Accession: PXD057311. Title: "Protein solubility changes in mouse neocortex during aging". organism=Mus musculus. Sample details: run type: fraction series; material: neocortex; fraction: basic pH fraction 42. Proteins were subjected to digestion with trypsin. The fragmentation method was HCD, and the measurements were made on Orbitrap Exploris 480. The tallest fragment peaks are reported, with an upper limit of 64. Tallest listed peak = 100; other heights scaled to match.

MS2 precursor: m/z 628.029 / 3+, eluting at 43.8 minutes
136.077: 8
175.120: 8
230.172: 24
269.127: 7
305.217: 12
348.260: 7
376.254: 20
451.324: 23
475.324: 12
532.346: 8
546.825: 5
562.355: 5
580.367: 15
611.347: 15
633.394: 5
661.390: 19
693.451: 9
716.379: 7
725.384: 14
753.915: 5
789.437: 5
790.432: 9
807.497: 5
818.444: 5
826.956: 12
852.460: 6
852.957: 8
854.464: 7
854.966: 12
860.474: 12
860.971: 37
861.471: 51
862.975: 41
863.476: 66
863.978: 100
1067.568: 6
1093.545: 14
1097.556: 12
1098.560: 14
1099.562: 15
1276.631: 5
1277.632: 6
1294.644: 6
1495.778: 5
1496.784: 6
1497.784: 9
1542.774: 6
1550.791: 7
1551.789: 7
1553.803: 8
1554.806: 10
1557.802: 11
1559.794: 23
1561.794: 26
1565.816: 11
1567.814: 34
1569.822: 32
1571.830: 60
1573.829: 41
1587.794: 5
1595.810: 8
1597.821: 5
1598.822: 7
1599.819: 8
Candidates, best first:
1. (+304.21)-AVGEERENLEK(+304.21) (confidence 0.99)
Chemical formula: C68[13C]14H138N18[15N]4O27; Monoisotopic mass: 1881.0453 Da; Share of listed intensity explained: 18%; Cleavages seen: 9 of 10; Protein's organism: Mus musculus; Neutral mass: 1881.065 Da; Order taken from the database: R6-E7
Peak labels: tag ion = 305.217; a1+ = 348.260; b1+ = 376.254; y1+ = 451.324; b2+ = 475.324; b3+ = 532.346; y6++ = 546.825; y2-H2O+ = 562.355; y2+ = 580.367; y7++ = 611.347; a4+ = 633.394; b4+ = 661.390; y3+ = 693.451; b10++ = 716.379; y10++ = 753.915; b5+ = 790.432; y4+ = 807.497